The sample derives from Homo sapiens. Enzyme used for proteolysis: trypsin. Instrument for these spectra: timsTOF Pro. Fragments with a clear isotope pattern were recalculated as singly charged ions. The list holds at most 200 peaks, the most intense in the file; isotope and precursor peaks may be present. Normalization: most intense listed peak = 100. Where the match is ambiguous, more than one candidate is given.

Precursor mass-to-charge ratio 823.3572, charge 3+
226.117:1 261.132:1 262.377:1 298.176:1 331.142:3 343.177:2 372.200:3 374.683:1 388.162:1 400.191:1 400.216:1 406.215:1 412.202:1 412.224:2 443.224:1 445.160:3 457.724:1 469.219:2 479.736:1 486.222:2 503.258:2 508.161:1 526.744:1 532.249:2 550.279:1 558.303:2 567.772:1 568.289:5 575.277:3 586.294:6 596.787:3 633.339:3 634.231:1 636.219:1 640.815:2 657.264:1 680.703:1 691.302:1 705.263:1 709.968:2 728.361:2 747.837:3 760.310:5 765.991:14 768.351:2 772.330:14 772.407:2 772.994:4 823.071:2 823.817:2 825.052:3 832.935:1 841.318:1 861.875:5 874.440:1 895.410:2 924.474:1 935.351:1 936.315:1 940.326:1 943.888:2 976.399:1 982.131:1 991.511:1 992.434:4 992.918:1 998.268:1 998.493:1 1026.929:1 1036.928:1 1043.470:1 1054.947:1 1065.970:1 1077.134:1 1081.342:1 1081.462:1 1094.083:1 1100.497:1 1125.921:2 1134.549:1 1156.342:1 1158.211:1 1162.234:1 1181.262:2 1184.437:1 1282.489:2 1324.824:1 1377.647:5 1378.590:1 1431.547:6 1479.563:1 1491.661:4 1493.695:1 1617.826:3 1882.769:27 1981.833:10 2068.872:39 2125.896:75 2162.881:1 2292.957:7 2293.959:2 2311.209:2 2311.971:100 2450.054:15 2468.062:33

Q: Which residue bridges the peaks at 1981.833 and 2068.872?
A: The gap comes to 87.039. The residue that fits is serine (S), residue mass 87.032.

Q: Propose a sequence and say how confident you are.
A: {"GVWGSVC[Carbamidomethyl]DDN[Deamidated]WGEKEDQVVC[Carbamidomethyl]K": 0.95}

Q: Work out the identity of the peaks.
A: 2311.971 [y19] | 2125.896 [y18] | 2068.872 [y17] | 2468.062 [precursor] | 1882.769 [y15] | 1981.833 [y16] | 586.294 [b6] | 1377.647 [y11] | 861.875 [y14++] | 568.289 [b6-H2O] | 331.142 [WGS internal] | 633.339 [y5] | 558.303 [a6] | 343.177 [b3] | 469.219 [b5-H2O] | 503.258 [y8++] | 976.399 [b9] | 374.683 [y6++] | 567.772 [y9++] | 1081.462 [b19++] | 400.191 [b4] | 406.215 [y3] | 1054.947 [y18-NH3++] | 1134.549 [y9]